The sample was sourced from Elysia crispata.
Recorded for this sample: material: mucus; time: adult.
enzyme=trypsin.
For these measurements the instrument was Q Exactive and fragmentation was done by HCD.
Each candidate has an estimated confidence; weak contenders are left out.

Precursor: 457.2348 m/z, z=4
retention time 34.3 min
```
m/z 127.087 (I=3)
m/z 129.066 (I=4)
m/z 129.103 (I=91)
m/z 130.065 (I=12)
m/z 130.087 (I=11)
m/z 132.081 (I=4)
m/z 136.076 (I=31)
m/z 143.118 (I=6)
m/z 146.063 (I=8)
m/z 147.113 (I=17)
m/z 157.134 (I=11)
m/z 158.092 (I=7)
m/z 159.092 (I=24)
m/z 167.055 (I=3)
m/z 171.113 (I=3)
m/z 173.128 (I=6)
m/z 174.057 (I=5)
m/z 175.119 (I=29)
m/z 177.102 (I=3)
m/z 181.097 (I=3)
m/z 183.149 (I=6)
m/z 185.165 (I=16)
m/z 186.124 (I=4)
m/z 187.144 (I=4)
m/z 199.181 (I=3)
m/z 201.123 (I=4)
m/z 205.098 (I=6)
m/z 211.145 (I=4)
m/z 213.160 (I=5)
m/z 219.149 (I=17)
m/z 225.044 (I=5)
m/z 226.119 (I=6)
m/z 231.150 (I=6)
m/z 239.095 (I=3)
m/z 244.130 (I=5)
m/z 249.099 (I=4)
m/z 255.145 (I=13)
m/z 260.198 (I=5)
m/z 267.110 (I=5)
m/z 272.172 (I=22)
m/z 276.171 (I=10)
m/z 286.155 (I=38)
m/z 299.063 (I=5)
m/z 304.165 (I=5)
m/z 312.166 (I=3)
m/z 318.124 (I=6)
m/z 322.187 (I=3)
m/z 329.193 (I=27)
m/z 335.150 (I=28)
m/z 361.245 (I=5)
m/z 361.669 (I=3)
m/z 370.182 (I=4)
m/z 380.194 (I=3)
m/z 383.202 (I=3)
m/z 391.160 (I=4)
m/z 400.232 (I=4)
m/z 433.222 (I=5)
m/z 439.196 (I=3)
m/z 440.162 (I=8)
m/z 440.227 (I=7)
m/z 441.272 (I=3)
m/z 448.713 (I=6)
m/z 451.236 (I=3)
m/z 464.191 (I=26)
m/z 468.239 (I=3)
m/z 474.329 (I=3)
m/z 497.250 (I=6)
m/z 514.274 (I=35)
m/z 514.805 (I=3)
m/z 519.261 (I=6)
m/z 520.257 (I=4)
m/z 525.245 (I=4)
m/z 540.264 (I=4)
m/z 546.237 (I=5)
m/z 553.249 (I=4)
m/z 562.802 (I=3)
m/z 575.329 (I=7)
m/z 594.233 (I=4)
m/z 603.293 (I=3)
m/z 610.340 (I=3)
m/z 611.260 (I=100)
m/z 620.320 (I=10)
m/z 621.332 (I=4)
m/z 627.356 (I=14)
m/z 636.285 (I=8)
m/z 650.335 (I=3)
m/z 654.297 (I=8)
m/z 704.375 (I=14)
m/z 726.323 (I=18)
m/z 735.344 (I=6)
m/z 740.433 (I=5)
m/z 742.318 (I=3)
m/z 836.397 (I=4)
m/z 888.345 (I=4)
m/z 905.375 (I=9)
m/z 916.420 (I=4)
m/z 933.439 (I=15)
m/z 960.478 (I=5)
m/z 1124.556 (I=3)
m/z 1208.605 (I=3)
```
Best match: VFGADKFKPTDYQGPR (prob. 99%)
Calculated monoisotopic mass: 1824.9159 Da
Intensity explained: 27%
Backbone bonds with an ion: 10 of 15
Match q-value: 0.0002
Source protein: protein disulfide-isomerase (RRG08_056113, A0AAE1DD85)
Protein's organism: Elysia crispata
Assignments: 136.08 = Y immonium, 158.09 = y(1)-NH3, 175.12 = y(1), 219.15 = a(2), 255.15 = y(2)-NH3, 272.17 = y(2), 276.17 = a(3), 286.16 = b(3)-H2O, 304.17 = b(3), 312.17 = y(3)-NH3, 329.19 = y(3), 383.20 = b(7)++, 391.16 = internal FGAD, 440.23 = y(4)-NH3, 603.29 = y(5)-NH3, 620.32 = y(5), 735.34 = y(6), 836.40 = y(7), 916.42 = y(8)-NH3, 933.44 = y(8), 1208.61 = y(10)